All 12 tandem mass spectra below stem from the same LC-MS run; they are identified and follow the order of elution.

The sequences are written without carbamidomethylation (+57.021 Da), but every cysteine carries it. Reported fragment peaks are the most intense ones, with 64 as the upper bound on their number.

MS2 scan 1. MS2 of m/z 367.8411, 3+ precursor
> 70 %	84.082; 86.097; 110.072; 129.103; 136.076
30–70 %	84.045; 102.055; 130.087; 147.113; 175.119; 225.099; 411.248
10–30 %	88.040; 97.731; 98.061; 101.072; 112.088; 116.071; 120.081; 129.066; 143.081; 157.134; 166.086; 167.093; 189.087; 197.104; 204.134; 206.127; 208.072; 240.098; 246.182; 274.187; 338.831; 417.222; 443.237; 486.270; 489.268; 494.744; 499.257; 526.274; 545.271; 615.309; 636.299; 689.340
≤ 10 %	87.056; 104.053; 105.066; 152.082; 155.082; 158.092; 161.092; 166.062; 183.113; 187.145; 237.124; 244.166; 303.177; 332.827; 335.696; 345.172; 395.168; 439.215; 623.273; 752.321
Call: SHSTYDHVR
Est. probability: 99%
Runners-up: none
Molecular formula: C46H68N16O16; Cleavages seen: 7 of 8
Annotation: 175.119 (y1 +R); 274.187 (y2 +V); 411.248 (y3 +H); 206.127 (y3^2+); 526.274 (y4 +D); 689.340 (y5 +Y); 345.172 (y5^2+); 439.215 (y7^2+ +ST); 338.831 (y8^3+ +H); 225.099 (b2 +SH); 158.092 (y1-NH3); 395.168 (b4-H2O); 197.104 (a2); 88.040 (D immonium); 110.072 (H immonium); 112.088 (R-NH3 immonium); 136.076 (Y immonium)

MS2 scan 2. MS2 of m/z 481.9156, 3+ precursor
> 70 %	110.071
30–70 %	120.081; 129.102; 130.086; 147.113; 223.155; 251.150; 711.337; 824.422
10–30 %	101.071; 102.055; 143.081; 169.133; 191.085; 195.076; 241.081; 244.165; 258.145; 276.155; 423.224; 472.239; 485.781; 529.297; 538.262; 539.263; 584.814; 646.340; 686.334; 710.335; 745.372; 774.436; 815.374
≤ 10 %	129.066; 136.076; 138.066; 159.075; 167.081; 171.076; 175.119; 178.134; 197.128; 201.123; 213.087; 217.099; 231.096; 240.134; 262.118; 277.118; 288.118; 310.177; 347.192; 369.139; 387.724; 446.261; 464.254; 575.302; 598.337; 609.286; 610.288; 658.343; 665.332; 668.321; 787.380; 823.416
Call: EEQSPVKAEVAEK
Est. probability: 99%
Runners-up: none
Molecular formula: C61H102N16O24; Cleavages seen: 9 of 12
Annotation: 147.113 (y1 +K); 276.155 (y2 +E); 347.192 (y3 +A); 446.261 (y4 +V); 575.302 (y5 +E); 646.340 (y6 +A); 774.436 (y7 +K); 387.724 (y7^2+); 485.781 (y9^2+ +PV); 529.297 (y10^2+ +S); 129.102 (y1-H2O); 130.086 (y1-NH3); 258.145 (y2-H2O); 584.814 (y11-NH3^2+); 241.081 (b2-H2O); 369.139 (b3-H2O); 102.055 (a1); 231.096 (a2); 101.071 (Q immonium)
Probably co-isolated: HLTGEFEK, 2+, precursor 480.74. Ions: 251.150 (b2); 423.224 (y3); 538.262 (b5); 609.286 (y5); 710.335 (y6); 823.416 (y7)

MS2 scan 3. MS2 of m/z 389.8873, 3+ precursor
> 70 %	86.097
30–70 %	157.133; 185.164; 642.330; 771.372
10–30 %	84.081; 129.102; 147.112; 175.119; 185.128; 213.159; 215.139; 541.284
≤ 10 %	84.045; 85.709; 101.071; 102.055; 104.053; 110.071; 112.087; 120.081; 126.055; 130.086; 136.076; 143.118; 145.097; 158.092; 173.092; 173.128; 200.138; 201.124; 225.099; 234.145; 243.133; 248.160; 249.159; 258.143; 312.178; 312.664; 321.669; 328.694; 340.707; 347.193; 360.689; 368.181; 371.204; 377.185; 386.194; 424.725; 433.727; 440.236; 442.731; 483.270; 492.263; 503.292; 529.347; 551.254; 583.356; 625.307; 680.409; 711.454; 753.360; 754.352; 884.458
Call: AIVLETTQHR
Est. probability: 99%
Runners-up: none
Molecular formula: C50H86N16O16; Cleavages seen: 8 of 9
Annotation: 175.119 (y1 +R); 312.178 (y2 +H); 440.236 (y3 +Q); 541.284 (y4 +T); 642.330 (y5 +T); 321.669 (y5^2+); 771.372 (y6 +E); 386.194 (y6^2+); 884.458 (y7 +L); 442.731 (y7^2+); 492.263 (y8^2+ +V); 185.128 (b2 +AI); 158.092 (y1-NH3); 625.307 (y5-NH3); 312.664 (y5-H2O^2+); 753.360 (y6-H2O); 754.352 (y6-NH3); 377.185 (y6-H2O^2+); 433.727 (y7-H2O^2+); 157.133 (a2); 185.164 (IV-CO internal); 213.159 (IV internal); 215.139 (LE-CO internal); 243.133 (LE internal); 84.045 (E-H2O immonium); 86.097 (L/I immonium); 101.071 (Q immonium); 102.055 (E immonium); 110.071 (H immonium); 112.087 (R-NH3 immonium)

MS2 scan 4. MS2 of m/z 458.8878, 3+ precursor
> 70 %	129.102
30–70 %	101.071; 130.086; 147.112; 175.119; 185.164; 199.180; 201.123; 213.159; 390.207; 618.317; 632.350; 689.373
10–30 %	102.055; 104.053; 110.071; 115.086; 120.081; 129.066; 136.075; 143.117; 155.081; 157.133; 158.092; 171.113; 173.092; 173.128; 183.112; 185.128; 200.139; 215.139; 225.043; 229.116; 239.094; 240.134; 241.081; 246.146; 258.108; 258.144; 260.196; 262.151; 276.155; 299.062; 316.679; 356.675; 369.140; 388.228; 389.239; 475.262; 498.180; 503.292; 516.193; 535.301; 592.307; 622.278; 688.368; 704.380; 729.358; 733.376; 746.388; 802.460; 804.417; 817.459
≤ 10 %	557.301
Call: EEQELQDIQSR
Est. probability: 99%
Runners-up: none
Molecular formula: C55H91N17O24; Cleavages seen: 7 of 10
Annotation: 175.119 (y1 +R); 262.151 (y2 +S); 390.207 (y3 +Q); 503.292 (y4 +I); 618.317 (y5 +D); 746.388 (y6 +Q); 516.193 (b4); 158.092 (y1-NH3); 729.358 (y6-NH3); 241.081 (b2-H2O); 369.140 (b3-H2O); 498.180 (b4-H2O); 102.055 (a1); 101.071 (Q immonium)
Probably co-isolated: KANDKLDTVLEK, 3+, precursor 458.59. Ions: 147.112 (y1); 200.139 (b2); 276.155 (y2); 389.239 (y3); 557.301 (b5); 704.380 (y6); 817.459 (y7)

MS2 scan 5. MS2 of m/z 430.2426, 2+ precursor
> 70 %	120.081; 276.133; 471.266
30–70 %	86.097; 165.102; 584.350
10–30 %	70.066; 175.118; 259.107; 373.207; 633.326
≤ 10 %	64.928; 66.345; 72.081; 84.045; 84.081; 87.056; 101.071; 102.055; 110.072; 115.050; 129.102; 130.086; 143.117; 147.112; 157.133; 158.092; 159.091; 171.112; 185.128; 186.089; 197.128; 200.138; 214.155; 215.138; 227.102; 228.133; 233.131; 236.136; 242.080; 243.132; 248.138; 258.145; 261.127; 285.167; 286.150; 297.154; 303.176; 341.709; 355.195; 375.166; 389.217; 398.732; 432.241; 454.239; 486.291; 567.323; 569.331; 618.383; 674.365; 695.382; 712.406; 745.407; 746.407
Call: FQIPAQR
Est. probability: 99%
Runners-up: none
Molecular formula: C39H62N12O10; Cleavages seen: 5 of 6
Annotation: 175.118 (y1 +R); 303.176 (y2 +Q); 471.266 (y4 +PA); 236.136 (y4^2+); 584.350 (y5 +I); 712.406 (y6 +Q); 276.133 (b2 +FQ); 389.217 (b3 +I); 158.092 (y1-NH3); 285.167 (y2-H2O); 286.150 (y2-NH3); 454.239 (y4-NH3); 567.323 (y5-NH3); 695.382 (y6-NH3); 259.107 (b2-NH3); 248.138 (a2); 297.154 (PAQ internal); 70.066 (P immonium); 84.045 (Q-NH3 immonium); 86.097 (L/I immonium); 101.071 (Q immonium); 120.081 (F immonium)
Probably co-isolated: GGIM[Oxidation]LPEK, 2+, precursor 430.73. Ions: 115.050 (b2); 147.112 (y1); 228.133 (b3); 373.207 (y3); 375.166 (b4); 486.291 (y4); 633.326 (y5); 746.407 (y6)

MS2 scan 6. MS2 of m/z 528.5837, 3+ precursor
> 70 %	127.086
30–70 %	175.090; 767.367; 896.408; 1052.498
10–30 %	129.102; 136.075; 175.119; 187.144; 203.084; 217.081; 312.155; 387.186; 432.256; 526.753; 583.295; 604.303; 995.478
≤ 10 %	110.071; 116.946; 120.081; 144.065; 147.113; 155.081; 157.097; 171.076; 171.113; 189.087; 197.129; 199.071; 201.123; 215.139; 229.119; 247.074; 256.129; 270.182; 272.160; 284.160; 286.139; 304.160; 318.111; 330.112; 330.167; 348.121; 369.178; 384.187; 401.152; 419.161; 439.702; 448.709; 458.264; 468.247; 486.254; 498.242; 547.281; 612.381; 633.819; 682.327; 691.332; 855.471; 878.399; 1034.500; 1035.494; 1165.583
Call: AMDTLGVEYGDKER
Est. probability: 99%
Runners-up: none
Molecular formula: C66H106N18O25S; Cleavages seen: 12 of 13
Annotation: 175.119 (y1 +R); 304.160 (y2 +E); 432.256 (y3 +K); 547.281 (y4 +D); 604.303 (y5 +G); 767.367 (y6 +Y); 384.187 (y6^2+); 896.408 (y7 +E); 448.709 (y7^2+); 995.478 (y8 +V); 498.242 (y8^2+); 1052.498 (y9 +G); 526.753 (y9^2+); 1165.583 (y10 +L); 583.295 (y10^2+); 633.819 (y11^2+ +T); 691.332 (y12^2+ +D); 203.084 (b2 +AM); 318.111 (b3 +D); 419.161 (b4 +T); 878.399 (y7-H2O); 439.702 (y7-H2O^2+); 682.327 (y12-H2O^2+); 401.152 (b4-H2O); 175.090 (a2); 129.102 (GV-CO internal); 157.097 (GV internal); 171.113 (LG internal); 187.144 (TL-CO internal); 189.087 (DT-CO internal); 197.129 (TL-H2O internal); 199.071 (DT-H2O internal); 201.123 (VE-CO internal); 215.139 (TL internal); 217.081 (DT internal); 229.119 (VE internal); 247.074 (MD internal); 270.182 (LGV internal); 272.160 (TLG internal); 286.139 (GVE internal); 312.155 (DTL-H2O internal); 330.112 (MDT-H2O internal); 330.167 (DTL internal); 348.121 (MDT internal); 387.186 (DTLG internal); 136.075 (Y immonium)

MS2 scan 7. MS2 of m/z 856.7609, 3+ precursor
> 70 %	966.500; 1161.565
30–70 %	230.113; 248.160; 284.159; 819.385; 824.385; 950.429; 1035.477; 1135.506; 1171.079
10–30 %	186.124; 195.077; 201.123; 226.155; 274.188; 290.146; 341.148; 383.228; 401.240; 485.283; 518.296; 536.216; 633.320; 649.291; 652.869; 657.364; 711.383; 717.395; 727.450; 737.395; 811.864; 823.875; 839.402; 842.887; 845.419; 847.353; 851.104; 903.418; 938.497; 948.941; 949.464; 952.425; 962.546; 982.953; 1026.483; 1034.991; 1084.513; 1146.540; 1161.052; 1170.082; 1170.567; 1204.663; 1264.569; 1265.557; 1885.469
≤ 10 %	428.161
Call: TQPVREPSAPKLEGQMGEDGNSIK
Est. probability: 90%
Runners-up: none
Molecular formula: C107H178N32O39S; Cleavages seen: 9 of 23
Annotation: 518.296 (y5); 633.320 (y6 +D); 819.385 (y8 +GE); 950.429 (y9 +M); 1135.506 (y11 +GQ); 1264.569 (y12 +E); 1170.082 (y22^2+); 230.113 (b2 +TQ); 711.383 (b6); 966.500 (b9 +PSA); 652.869 (b12^2+ +PKL); 717.395 (b13^2+ +E); 1161.565 (y22-NH3^2+); 949.464 (b9-NH3); 737.395 (b14-NH3^2+); 1146.540 (b22-NH3^2+); 201.123 (SI internal); 226.155 (PK internal)

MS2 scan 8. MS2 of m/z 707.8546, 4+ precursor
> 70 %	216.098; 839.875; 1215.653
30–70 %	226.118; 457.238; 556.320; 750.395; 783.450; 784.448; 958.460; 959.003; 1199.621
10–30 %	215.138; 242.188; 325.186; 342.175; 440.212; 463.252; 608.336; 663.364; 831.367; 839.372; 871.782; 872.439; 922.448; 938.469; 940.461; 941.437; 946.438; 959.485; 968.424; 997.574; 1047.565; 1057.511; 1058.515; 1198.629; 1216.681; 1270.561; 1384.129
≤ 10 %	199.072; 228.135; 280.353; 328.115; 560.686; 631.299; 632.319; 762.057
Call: SQESLTEHPSEM[Oxidation]LKPAPSISSISQTK
Est. probability: 90%
Runners-up: none
Molecular formula: C119H198N32O45S; Cleavages seen: 8 of 25
Annotation: 463.252 (y4); 663.364 (y6 +SI); 750.395 (y7 +S); 1047.565 (y10 +PSI); 1215.653 (y12 +PA); 608.336 (y12^2+); 959.003 (y18^2+); 762.057 (y21^3+ +TEH); 871.782 (y24^3+ +ESL); 216.098 (b2 +SQ); 1198.629 (y12-NH3); 199.072 (b2-NH3); 328.115 (b3-NH3)

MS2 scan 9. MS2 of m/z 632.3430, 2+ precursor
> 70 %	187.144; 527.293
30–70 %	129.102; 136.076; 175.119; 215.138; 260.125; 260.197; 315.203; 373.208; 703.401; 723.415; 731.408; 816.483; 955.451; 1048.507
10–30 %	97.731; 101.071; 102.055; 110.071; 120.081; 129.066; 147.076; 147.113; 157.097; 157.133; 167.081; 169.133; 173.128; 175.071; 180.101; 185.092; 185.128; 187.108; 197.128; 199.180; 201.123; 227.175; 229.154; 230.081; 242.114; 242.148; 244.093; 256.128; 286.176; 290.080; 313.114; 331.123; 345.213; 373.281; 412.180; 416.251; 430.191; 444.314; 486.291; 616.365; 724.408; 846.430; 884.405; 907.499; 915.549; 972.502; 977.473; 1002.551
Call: SSSSVLSSLTPAK
Est. probability: 99%
Runners-up: none
Molecular formula: C53H94N14O21; Cleavages seen: 8 of 12
Annotation: 147.113 (y1 +K); 315.203 (y3 +PA); 416.251 (y4 +T); 616.365 (y6 +SL); 703.401 (y7 +S); 816.483 (y8 +L); 915.549 (y9 +V); 175.071 (b2 +SS); 129.102 (y1-H2O); 201.123 (y2-NH3); 244.093 (b3-H2O); 331.123 (b4-H2O); 430.191 (b5-H2O); 147.076 (a2)

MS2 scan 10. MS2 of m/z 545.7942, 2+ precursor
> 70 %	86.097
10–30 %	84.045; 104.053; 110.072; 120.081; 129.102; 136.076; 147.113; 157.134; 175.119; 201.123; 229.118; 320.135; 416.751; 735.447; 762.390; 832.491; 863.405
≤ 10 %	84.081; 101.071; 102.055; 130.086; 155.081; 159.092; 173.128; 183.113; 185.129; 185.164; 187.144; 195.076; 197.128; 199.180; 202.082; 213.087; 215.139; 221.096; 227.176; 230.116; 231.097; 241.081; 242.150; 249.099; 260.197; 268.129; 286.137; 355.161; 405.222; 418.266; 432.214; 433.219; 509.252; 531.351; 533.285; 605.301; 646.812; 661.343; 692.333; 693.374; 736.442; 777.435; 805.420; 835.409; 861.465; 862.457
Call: EEPGFLTGLK
Est. probability: 99%
Runners-up: none
Molecular formula: C50H79N11O16; Cleavages seen: 6 of 9
Annotation: 147.113 (y1 +K); 260.197 (y2 +L); 418.266 (y4 +TG); 531.351 (y5 +L); 735.447 (y7 +GF); 832.491 (y8 +P); 416.751 (y8^2+); 129.102 (y1-H2O); 130.086 (y1-NH3); 241.081 (b2-H2O); 102.055 (a1); 231.097 (a2); 84.045 (E-H2O immonium); 84.081 (K-NH3 immonium); 86.097 (L/I immonium); 120.081 (F immonium)

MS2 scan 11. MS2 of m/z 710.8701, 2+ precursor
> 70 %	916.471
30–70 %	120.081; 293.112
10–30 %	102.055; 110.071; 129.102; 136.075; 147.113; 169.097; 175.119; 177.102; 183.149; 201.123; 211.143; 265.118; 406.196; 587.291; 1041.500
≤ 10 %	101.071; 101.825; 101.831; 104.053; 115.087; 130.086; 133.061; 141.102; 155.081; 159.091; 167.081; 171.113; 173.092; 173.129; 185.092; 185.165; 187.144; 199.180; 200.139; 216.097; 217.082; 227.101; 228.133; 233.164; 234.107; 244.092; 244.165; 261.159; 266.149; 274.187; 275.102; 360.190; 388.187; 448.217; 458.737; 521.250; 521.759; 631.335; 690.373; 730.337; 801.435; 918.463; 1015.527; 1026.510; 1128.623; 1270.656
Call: EYLVPELSSEVR
Est. probability: 99%
Runners-up: none
Molecular formula: C63H101N15O22; Cleavages seen: 6 of 11
Annotation: 175.119 (y1 +R); 274.187 (y2 +V); 690.373 (y6); 916.471 (y8 +PE); 458.737 (y8^2+); 1128.623 (y10 +LV); 293.112 (b2 +EY); 406.196 (b3 +L); 275.102 (b2-H2O); 388.187 (b3-H2O); 102.055 (a1); 265.118 (a2); 173.129 (LS-CO internal); 201.123 (LS internal); 217.082 (SE internal); 227.101 (PE internal); 136.075 (Y immonium)

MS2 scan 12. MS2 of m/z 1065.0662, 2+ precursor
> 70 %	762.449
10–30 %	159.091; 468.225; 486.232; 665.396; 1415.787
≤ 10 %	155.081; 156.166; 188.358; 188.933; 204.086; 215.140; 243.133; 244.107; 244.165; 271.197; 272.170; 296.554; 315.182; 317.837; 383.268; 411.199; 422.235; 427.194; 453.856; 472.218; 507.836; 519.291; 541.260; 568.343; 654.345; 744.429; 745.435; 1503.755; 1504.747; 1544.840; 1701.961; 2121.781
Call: EIWGVEPSDLQIPPPNLPK
Est. probability: 90%
Runners-up: none
Molecular formula: C99H153N23O29; Cleavages seen: 8 of 18
Annotation: 244.165 (y2 +PK); 568.343 (y5 +PNL); 665.396 (y6 +P); 762.449 (y7 +P); 1415.787 (y13); 1544.840 (y14 +E); 243.133 (b2 +EI); 486.232 (b4 +WG); 411.199 (b3-H2O); 468.225 (b4-H2O); 215.140 (a2); 244.107 (WG internal); 472.218 (WGVE internal); 519.291 (PPPNL internal); 541.260 (PSDLQ internal); 654.345 (PSDLQI internal); 159.091 (W immonium)

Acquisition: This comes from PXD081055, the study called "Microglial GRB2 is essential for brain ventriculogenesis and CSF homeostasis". The sample was sourced from Mus musculus. The study asks how loss of the adaptor protein GRB2 in microglia affects brain development and cerebrospinal fluid homeostasis. Whole brains from control (Grb2 fl/fl) mice and hydrocephalic mice with microglia-specific Grb2 deletion (Cx3cr1-Cre Grb2 fl/fl) were compared by label-free proteomics. Conditions of this sample: material: whole brain; genotype: microglia-specific Grb2 knockout (Cx3cr1-Cre Grb2 fl/fl); health: hydrocephalus. Digestion of the proteins employed trypsin. Acquisition: HCD on Q Exactive Plus.